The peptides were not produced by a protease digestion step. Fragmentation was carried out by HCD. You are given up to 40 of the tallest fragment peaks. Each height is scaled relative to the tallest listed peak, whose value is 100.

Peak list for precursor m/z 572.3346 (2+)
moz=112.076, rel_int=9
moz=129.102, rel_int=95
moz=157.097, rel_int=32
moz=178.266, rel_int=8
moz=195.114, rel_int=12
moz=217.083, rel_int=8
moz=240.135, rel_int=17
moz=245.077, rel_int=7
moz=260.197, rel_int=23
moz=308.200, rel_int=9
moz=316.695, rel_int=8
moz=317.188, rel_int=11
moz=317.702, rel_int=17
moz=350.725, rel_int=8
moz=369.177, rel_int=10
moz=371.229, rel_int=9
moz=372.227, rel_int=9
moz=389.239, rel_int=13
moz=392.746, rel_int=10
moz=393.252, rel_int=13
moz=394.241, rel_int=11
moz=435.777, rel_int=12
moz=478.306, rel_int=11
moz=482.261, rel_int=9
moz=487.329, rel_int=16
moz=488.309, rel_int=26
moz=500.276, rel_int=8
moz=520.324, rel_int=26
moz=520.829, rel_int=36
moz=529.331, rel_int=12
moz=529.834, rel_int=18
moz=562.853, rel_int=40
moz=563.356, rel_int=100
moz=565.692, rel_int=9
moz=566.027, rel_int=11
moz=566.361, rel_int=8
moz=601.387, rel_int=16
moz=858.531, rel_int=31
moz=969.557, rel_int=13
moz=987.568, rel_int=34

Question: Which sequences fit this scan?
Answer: GVEGSLIVEKI, 0.99

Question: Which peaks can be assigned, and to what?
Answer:
  129.10 a2
  987.57 y9
  157.10 b2
  858.53 y8
  488.31 y4
  260.20 y2
  601.39 y5
  389.24 y3
  969.56 y9-H2O
  392.75 y7-NH3(2+)
  371.23 y3-H2O

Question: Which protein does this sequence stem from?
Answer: 60 kDa heat shock protein, mitochondrial (HSPD1, P10809), residues 484 to 494.